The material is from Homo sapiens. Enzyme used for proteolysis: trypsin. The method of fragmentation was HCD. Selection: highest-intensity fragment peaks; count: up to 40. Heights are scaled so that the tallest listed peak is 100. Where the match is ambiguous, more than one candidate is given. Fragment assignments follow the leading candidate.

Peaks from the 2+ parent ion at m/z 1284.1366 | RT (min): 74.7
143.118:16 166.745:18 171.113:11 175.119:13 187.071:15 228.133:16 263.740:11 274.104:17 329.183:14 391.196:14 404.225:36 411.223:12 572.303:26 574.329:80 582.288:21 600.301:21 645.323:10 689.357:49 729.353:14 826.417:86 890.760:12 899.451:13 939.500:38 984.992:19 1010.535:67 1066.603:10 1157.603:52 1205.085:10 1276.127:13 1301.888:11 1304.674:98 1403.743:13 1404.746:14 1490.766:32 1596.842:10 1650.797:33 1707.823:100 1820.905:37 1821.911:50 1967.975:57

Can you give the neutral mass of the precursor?
2566.259 Da, where the mass equals 2 times (m/z − 1.00728).

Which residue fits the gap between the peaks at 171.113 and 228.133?
The residue mass of glycine (G) is 57.021, which matches the gap of 57.020.

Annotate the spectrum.
175.12,y1 +R
404.23,y4 +SAA
574.33,y6 +AV
689.36,y7 +D
826.42,y8 +H
939.50,y9 +I
1010.54,y10 +A
1157.60,y11 +F
1304.67,y12 +F
1403.74,y13 +V
1490.77,y14 +S
1650.80,y15 +C[+57.0215]
1707.82,y16 +G
1820.91,y17 +L
1967.98,y18 +F
171.11,b2 +GL
228.13,b3 +G
600.30,b7
582.29,b7-H2O
729.35,b8-H2O
899.45,b10-H2O
143.12,a2
572.30,a7
187.07,internal GE
274.10,internal GES
329.18,internal AVSA
391.20,internal SGVF
1404.75,y13 isotope
1821.91,y17 isotope

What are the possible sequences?
GLGESGVFLGC[+57.0215]SVFFAIHDAVSAAR [99%]

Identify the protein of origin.
Aldehyde oxidase (AOX1, Q06278), residues 1267 to 1291.

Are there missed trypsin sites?
None were missed.